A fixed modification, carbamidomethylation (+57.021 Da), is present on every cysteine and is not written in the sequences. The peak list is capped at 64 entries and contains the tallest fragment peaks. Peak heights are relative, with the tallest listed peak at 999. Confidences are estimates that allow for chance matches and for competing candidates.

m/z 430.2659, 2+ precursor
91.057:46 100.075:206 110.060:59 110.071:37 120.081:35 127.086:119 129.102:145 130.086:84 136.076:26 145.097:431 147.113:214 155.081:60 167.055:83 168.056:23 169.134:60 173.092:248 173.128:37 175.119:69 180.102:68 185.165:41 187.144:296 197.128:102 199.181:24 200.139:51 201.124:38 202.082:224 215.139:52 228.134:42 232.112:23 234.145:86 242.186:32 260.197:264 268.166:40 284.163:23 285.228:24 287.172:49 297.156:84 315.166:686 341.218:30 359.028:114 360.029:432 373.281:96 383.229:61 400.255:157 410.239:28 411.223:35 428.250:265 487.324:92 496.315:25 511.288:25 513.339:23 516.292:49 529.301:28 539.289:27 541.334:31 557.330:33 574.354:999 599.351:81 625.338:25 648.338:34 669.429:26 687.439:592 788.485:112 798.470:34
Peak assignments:
y1-H2O	129.102
y1-NH3	130.086
a2	145.097
y1	147.113
b2-H2O	155.081
b2	173.092
IS-CO internal	173.128
TI-CO internal	187.144
TI-H2O internal	197.128
NL-CO internal	200.139
IS internal	201.124
SN internal	202.082
TI internal	215.139
NL internal	228.134
y2-H2O	242.186
y2	260.197
b3-H2O	268.166
ISN-H2O internal	297.156
ISN internal	315.166
NLL internal	341.218
y3	373.281
ISNL internal	428.250
y4	487.324
y5-NH3	557.330
y5	574.354
y6-H2O	669.429
y6	687.439
y7	788.485
Best hit: ATISNLLK 0.99
Molecular formula: C38H70N10O12 | Theoretical neutral mass: 858.5175 Da | Mass error: -0.3 ppm | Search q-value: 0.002 | Protein match: Uncharacterized protein (g.26268, A0A1B6EI28)

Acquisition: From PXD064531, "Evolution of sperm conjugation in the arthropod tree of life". Digestion was done with trypsin. The instrument was Orbitrap Fusion Lumos.